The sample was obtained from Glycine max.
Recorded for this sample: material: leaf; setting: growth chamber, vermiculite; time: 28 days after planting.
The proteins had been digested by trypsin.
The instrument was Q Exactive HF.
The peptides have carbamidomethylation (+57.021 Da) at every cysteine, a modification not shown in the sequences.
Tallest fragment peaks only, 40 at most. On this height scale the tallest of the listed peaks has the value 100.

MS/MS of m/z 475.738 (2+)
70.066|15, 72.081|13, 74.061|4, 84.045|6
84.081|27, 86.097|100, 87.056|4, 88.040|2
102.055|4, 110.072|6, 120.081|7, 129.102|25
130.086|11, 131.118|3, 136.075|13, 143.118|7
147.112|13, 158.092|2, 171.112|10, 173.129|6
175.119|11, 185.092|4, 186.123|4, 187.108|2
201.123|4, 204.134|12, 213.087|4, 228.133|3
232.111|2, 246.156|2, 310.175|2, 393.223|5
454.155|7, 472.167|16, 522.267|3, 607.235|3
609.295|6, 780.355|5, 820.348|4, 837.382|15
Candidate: LGGNSEFAR
Assignment confidence: confident, 99%
Calculated mass: 949.4617 Da | Explained intensity: 49% | Cleavages seen: 8 of 8 | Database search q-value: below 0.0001 | Protein: Saccharopine dehydrogenase NADP binding domain-containing protein (LOC100781532, I1LPD1) | Species: Glycine max | Neutral mass: 949.461 Da
Peak labels:
70.066|15 <unassigned>, 72.081|13 <unassigned>, 74.061|4 <unassigned>, 84.045|6 <E-H2O immonium>
84.081|27 <unassigned>, 86.097|100 <L/I immonium>, 87.056|4 <N immonium>, 88.040|2 <unassigned>
102.055|4 <E immonium>, 110.072|6 <unassigned>, 120.081|7 <F immonium>, 129.102|25 <unassigned>
130.086|11 <unassigned>, 131.118|3 <unassigned>, 136.075|13 <unassigned>, 143.118|7 <a2>
147.112|13 <unassigned>, 158.092|2 <y1-NH3>, 171.112|10 <b2>, 173.129|6 <unassigned>
175.119|11 <y1>, 185.092|4 <unassigned>, 186.123|4 <unassigned>, 187.108|2 <unassigned>
201.123|4 <unassigned>, 204.134|12 <unassigned>, 213.087|4 <unassigned>, 228.133|3 <b3>
232.111|2 <unassigned>, 246.156|2 <y2>, 310.175|2 <unassigned>, 393.223|5 <y3>
454.155|7 <unassigned>, 472.167|16 <unassigned>, 522.267|3 <y4>, 607.235|3 <unassigned>
609.295|6 <y5>, 780.355|5 <y7>, 820.348|4 <y8-NH3>, 837.382|15 <y8>